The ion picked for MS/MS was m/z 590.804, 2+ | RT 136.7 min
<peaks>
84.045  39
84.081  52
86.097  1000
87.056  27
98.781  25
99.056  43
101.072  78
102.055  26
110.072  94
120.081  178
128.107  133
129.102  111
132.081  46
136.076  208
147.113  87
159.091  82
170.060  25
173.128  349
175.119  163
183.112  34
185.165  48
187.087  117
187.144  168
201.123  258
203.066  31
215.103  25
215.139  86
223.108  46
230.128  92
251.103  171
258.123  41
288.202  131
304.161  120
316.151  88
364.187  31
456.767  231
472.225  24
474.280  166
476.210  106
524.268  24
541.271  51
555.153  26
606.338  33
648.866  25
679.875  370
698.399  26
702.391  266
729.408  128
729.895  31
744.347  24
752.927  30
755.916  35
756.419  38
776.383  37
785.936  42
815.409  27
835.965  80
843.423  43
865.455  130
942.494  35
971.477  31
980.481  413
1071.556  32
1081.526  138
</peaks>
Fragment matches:
- L/I immonium, 86.097
- y7, 980.481
- a2, 173.128
- y5, 702.391
- b2, 201.123
- Y immonium, 136.076
- y3, 474.280
- y1, 175.119
- y8, 1081.526
- y2, 288.202
- y6, 865.455
- b3, 316.151
- W immonium, 159.091
- y8^2, 541.271
- b2-H2O, 183.112
Possible identities:
- VTN(deam)YLDWIR (confident, 99%)
Modified residues: deamidation on N3
Formula: C55H81N13O16
Bond coverage: 7 of 8
Source protein: Tissue-type plasminogen activator (PLAT, P00750)
Organism: Homo sapiens
Measured neutral mass: 1179.593 Da
Stretches of unproven order: L5-D6

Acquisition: Sample: Homo sapiens. Recorded for this sample: strain: SKOV3; material: exosomes from cell culture; health: epithelial ovarian cancer; method: Q Exactive LC-MS/MS. The protease used was trypsin. Fragment ions were generated by HCD.